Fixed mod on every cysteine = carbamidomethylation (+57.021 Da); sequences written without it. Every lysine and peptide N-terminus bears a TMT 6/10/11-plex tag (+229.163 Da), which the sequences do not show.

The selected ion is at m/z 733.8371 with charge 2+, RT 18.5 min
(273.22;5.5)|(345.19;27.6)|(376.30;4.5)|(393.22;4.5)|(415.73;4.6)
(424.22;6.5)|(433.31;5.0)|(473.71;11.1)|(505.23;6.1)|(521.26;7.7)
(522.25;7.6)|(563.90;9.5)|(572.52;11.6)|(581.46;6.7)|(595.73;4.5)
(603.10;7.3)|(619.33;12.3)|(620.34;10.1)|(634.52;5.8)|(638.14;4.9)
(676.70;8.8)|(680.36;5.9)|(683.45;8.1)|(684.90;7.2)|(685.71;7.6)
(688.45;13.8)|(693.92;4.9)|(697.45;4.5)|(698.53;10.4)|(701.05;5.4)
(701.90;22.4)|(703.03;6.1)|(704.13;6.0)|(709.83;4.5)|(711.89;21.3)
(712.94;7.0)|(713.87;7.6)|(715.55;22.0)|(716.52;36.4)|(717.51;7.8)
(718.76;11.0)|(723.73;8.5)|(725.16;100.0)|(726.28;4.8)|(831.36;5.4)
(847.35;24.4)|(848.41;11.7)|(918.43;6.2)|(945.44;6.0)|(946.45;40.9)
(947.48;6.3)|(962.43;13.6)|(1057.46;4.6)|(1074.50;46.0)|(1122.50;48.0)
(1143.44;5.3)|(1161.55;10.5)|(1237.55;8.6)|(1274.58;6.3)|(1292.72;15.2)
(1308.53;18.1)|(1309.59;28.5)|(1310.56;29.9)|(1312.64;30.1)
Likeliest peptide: DCNNNVQSMR
Chance of being right: 99%
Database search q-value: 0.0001
From protein: Rho guanine nucleotide exchange factor 5 (ARHGEF5, Q12774)
Protein's organism: Homo sapiens
Neutral mass: 1465.660 Da
Fragment ions:
393.22 → y3
521.26 → y4
620.34 → y5
848.41 → y7
962.43 → y8
1122.50 → y9
345.19 → b1
505.23 → b2
619.33 → b3
847.35 → b5
946.45 → b6
1074.50 → b7
1161.55 → b8
1292.72 → b9
831.36 → y7-NH3
945.44 → y8-NH3
1057.46 → b7-NH3
1143.44 → b8-H2O
1274.58 → b9-H2O
918.43 → a6
725.16 → precursor-H2O++
947.48 → b6 isotope

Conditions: Sample organism: Homo sapiens. Experimental condition: fraction: 5. The proteins were cleaved with trypsin. Tandem mass spectra were obtained on Orbitrap Fusion Lumos by means of CID fragmentation. Low-resolution MS/MS; allow 0.5 m/z on fragment masses.